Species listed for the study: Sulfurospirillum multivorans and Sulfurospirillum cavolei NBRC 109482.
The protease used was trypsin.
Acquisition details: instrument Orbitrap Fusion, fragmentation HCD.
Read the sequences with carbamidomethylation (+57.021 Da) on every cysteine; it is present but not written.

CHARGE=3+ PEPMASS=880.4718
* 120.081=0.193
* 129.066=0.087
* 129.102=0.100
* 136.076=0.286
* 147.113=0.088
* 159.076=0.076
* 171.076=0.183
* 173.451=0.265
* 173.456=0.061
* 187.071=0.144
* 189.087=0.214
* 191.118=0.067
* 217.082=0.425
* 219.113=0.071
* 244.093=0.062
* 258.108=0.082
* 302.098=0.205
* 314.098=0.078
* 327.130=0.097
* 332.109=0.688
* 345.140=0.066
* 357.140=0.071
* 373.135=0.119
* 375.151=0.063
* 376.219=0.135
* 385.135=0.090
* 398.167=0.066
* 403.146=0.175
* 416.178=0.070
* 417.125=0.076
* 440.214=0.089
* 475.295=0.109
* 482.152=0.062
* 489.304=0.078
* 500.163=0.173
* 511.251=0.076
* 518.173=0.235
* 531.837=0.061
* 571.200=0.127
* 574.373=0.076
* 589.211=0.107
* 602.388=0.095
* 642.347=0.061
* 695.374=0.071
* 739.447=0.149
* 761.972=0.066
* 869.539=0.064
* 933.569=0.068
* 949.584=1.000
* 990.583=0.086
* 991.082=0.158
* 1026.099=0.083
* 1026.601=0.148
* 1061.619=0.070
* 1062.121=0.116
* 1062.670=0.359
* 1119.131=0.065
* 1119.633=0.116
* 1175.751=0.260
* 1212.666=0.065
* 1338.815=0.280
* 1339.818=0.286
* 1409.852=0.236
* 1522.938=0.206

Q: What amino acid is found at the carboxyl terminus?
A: That is lysine (K).

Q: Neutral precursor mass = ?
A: (m/z − 1.00728) × 3 = 2638.394 Da.

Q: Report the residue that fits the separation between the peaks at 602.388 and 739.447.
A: Gap: 137.059 | Match: histidine (H) | Residue mass: 137.059

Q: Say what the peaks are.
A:
- y1 +K, 147.113
- y3 +TQ, 376.219
- y4 +L, 489.304
- y5 +L, 602.388
- y6 +H, 739.447
- y8 +PL, 949.584
- y8²⁺, 475.295
- y9 +L, 1062.670
- y9²⁺, 531.837
- y10 +L, 1175.751
- y11 +Y, 1338.815
- y12 +A, 1409.852
- y13 +L, 1522.938
- y13²⁺, 761.972
- y17²⁺, 990.583
- y18²⁺ +A, 1026.099
- y19²⁺ +A, 1061.619
- y20²⁺ +D, 1119.131
- b2 +TD, 217.082
- b3 +D, 332.109
- b4 +A, 403.146
- b5 +D, 518.173
- b6 +A, 589.211
- y1-H2O, 129.102
- b3-H2O, 314.098
- b4-H2O, 385.135
- b5-H2O, 500.163
- b6-H2O, 571.200
- a2, 189.087
- a4, 375.151
- internal-DA-CO, 159.076
- internal-DA, 187.071
- internal-DQ, 244.093
- internal-ADA, 258.108
- internal-DDA, 302.098
- internal-DQT-H2O, 327.130
- internal-DQT, 345.140
- internal-DADA, 373.135
- internal-ADQT, 416.178
- internal-DDAD, 417.125
- internal-PLHLL, 574.373
- imm Y, 136.076
- y17²⁺ isotope, 991.082
- y18²⁺ isotope, 1026.601
- y19²⁺ isotope, 1062.121
- y20²⁺ isotope, 1119.633
- y11 isotope, 1339.818

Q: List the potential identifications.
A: {"TDDADAADQTILAYLLPLHLLTQK": "99%"}

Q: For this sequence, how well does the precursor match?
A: Error in ppm: +3.1 (calculated m/z 880.4691).

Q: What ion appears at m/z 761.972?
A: At m/z 761.972: y13²⁺, corresponding to the last 13 residues (LAYLLPLHLLTQK), charge 2+.